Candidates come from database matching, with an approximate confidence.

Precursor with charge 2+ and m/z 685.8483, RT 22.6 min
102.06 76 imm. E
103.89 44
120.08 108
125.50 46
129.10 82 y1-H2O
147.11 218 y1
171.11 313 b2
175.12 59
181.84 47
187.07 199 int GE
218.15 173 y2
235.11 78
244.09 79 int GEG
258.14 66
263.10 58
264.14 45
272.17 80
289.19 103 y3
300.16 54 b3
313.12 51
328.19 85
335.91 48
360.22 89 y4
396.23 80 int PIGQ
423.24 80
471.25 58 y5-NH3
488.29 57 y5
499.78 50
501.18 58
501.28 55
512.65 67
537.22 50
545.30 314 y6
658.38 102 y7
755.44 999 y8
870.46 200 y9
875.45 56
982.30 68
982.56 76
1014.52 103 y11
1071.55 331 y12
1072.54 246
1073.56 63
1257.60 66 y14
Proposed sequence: LGEGGSDPIGQAAAK
Assignment confidence: 99%
Mods: none | Formula: C57H95N17O22 | Calculated monoisotopic mass: 1369.6838 Da | Precursor mass error: -1.2 ppm | Intensity explained: 69% | Cleavages seen: 13 of 14 | From protein: Glutamate-rich protein 3 (ERICH3, Q5RHP9) | Neutral mass: 1369.682 Da

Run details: Source organism: Homo sapiens. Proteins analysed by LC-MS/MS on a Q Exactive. Recorded for this sample: method: Q Exactive, LC-MS/MS. Protease for the digest: trypsin. Peptides were fragmented with HCD.